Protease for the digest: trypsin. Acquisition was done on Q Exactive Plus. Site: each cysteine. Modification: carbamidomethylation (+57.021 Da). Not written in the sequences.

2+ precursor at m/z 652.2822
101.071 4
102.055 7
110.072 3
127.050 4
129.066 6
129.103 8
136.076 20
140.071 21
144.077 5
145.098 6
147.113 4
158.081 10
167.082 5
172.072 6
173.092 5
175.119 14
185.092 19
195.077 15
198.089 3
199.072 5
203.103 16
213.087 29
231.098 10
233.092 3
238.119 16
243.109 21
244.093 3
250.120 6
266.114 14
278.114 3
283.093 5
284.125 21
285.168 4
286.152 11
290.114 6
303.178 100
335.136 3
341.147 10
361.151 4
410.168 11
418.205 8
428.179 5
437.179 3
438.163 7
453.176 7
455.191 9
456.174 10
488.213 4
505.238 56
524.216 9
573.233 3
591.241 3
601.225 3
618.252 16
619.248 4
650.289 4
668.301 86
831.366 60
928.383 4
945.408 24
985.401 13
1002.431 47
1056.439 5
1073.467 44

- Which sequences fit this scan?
  1. ETAGNYYSDQR | 99%

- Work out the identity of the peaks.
  175.119 [y1]; 303.178 [y2]; 418.205 [y3]; 505.238 [y4]; 668.301 [y5]; 831.366 [y6]; 945.408 [y7]; 1002.431 [y8]; 1073.467 [y9]; 231.098 [b2]; 285.168 [y2-H2O]; 286.152 [y2-NH3]; 488.213 [y4-NH3]; 650.289 [y5-H2O]; 928.383 [y7-NH3]; 985.401 [y8-NH3]; 1056.439 [y9-NH3]; 213.087 [b2-H2O]; 284.125 [b3-H2O]; 341.147 [b4-H2O]; 455.191 [b5-H2O]; 456.174 [b5-NH3]; 618.252 [b6-H2O]; 102.055 [a1]; 203.103 [a2]; 129.066 [int. AG]; 144.077 [int. GN-CO]; 145.098 [int. TA-CO]; 172.072 [int. GN]; 173.092 [int. TA]; 243.109 [int. AGN]; 244.093 [int. DQ]; 250.120 [int. NY-CO]; 278.114 [int. NY]; 335.136 [int. GNY]; 101.071 [immonium Q]; 136.076 [immonium Y]

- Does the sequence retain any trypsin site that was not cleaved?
  None.

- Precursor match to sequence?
  Error +1.7 ppm vs. calculated m/z 652.2811.

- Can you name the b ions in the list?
  b2.